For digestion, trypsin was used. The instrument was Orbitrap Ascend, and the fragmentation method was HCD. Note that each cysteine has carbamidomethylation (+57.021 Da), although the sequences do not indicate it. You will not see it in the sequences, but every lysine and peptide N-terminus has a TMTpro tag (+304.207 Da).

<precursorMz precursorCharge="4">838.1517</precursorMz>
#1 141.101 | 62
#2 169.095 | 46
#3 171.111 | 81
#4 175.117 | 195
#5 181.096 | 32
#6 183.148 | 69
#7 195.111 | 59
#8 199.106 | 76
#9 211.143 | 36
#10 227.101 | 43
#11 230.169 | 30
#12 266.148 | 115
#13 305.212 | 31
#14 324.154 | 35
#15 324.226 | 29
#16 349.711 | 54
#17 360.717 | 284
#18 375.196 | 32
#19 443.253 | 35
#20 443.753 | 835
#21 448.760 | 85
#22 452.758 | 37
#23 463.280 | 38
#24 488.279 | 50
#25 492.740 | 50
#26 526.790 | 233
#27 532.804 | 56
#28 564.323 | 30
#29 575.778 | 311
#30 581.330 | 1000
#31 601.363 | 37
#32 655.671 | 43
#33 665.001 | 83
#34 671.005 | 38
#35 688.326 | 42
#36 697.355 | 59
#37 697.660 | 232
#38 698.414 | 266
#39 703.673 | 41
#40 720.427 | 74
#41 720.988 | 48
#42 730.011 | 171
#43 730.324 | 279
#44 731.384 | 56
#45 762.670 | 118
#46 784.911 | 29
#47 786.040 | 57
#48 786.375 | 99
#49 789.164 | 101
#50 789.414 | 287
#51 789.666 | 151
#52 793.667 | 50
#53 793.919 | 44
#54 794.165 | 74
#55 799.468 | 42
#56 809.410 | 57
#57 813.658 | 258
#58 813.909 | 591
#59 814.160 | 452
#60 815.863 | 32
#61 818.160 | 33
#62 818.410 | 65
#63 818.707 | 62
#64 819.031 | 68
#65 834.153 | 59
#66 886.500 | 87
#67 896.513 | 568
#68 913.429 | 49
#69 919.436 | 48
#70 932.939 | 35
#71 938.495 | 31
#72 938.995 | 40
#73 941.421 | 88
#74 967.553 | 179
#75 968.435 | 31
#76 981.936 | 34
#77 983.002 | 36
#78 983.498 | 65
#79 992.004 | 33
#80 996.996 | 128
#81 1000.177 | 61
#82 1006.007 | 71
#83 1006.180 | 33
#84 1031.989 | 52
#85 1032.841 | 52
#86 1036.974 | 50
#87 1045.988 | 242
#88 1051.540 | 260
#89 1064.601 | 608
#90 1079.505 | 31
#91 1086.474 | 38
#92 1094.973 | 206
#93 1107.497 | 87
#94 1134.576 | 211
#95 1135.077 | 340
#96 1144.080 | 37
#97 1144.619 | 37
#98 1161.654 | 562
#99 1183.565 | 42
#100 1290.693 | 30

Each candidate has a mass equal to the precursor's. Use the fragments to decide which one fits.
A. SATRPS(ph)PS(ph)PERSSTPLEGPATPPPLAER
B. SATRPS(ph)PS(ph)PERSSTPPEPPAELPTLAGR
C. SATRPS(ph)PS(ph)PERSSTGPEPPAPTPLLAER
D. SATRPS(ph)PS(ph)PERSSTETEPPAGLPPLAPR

Result: C, SATRPS(ph)PS(ph)PERSSTGPEPPAPTPLLAER. Matched fragment ions of the b and y series: 12 for A, 10 for B, 29 for C and 10 for D.

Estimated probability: 99%
Marked peaks:
141.10: PA-28 internal
169.10: PA internal
171.11: PT-28 internal
175.12: y1
181.10: PT-18 internal
183.15: PL-28 internal
195.11: PP internal
199.11: PT internal
211.14: PL internal
227.10: PE internal
266.15: PPA internal
305.21: intact tag
324.15: PEP internal
324.23: PLL internal
349.71: y6^2
360.72: b4^2
375.20: y3
443.75: b6-98^2
448.76: y8^2
463.28: b2
488.28: y4
492.74: b6^2
532.80: y10^2
564.32: b3
575.78: b8-98^2
581.33: y11^2
601.36: y5
698.41: y6
720.43: b4
730.32: b17^3
762.67: b18^3
799.47: y7
813.66: prec-98^4
813.91: prec-98^4 iso1
814.16: prec-98^4 iso2
815.86: b11^2
818.71: b20^3
886.50: b6-98
896.51: y8
932.94: b15-98^2
938.50: y18^2
939.00: y18^2 iso1
967.55: y9
981.94: b15^2
1045.99: b17-98^2
1051.54: y20^2
1064.60: y10
1094.97: b17^2
1134.58: y22-98^2
1135.08: y22-98^2 iso1
1144.62: y11-17
1161.65: y11
1183.57: y22^2
1290.69: y12